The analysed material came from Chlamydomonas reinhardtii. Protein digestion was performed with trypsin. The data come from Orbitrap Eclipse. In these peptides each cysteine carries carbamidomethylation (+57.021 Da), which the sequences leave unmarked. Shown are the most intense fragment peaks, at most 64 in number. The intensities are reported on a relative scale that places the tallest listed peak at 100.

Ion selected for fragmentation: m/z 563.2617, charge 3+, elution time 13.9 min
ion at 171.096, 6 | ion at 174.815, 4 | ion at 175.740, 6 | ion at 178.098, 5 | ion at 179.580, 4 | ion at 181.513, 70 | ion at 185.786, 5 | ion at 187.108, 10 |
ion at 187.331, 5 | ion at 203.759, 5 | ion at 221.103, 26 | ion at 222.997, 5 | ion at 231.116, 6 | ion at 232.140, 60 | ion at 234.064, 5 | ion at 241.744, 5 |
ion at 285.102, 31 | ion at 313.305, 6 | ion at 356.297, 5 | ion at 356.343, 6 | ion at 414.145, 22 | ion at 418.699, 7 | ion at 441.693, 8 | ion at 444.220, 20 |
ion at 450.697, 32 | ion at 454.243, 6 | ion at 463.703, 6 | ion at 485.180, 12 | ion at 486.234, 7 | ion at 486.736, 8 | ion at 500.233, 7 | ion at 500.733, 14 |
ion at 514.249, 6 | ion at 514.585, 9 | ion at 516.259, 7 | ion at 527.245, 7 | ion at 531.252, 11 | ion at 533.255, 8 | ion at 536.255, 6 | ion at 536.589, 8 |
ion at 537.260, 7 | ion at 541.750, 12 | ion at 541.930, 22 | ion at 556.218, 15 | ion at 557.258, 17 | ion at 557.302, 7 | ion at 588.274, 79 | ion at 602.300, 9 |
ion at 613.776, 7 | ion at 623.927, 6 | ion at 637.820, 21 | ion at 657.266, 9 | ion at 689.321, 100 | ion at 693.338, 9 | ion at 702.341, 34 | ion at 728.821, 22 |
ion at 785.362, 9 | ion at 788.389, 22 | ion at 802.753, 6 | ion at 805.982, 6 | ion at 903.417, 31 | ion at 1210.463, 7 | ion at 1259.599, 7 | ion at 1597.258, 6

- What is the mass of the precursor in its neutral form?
  Subtract 1.00728 from the m/z and multiply the result by 3: 1686.763 Da.

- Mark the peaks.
  689.321 y7; 588.274 y6; 232.140 y2; 702.341 y14(2+); 450.697 b8(2+); 903.417 y9; 285.102 b2; 221.103 b2-64; 541.930 precursor-64(3+); 788.389 y8; 728.821 b14(2+); 414.145 b3; 637.820 y13(2+); 444.220 y4; 557.258 precursor-18(3+); 556.218 b5; 541.750 b10-18(2+); 485.180 b4; 531.252 y5; 657.266 b6; 785.362 b7; 514.585 y15(3+) 13C; 602.300 y12(2+); 693.338 y14-18(2+); 441.693 b8-18(2+); 516.259 y10(2+); 500.233 b9(2+); 613.776 b12-18(2+); 514.249 y15(3+)

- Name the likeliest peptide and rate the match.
  M[Oxidation]HEAATKDVTGSPDGR
Match probability: 99%